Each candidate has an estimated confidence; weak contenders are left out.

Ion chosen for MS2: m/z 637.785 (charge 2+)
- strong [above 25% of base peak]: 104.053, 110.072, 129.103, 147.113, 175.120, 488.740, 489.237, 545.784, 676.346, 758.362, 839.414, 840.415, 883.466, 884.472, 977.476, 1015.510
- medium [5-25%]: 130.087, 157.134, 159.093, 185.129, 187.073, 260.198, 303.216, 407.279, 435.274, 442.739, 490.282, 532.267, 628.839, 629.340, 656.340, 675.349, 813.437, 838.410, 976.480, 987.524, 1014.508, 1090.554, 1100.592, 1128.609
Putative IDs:
#1 DAGSWPEYGHR [fairly confident]
Mods: none
Formula: C56H75N17O18
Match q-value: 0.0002
Neutral mass: 1273.555 Da
Order taken from the database: D1-A2, G3-W5, P6-E7, Y8-H10
Annotation:
110.072	imm. H
159.093	imm. W
175.120	y1
187.073	b2
532.267	y4
758.362	y6

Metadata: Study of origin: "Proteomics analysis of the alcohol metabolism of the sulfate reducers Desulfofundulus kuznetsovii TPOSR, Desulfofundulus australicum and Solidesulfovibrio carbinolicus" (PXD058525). The sample: material: cells; genotype: wild type; treatment: electron donor: ethanol; dose: 20 mM; medium: sulfate basal medium with cobalt and vitamin B12; time: mid-exponential phase. Digestion: trypsin. Run on Orbitrap Exploris 480, fragmented with HCD.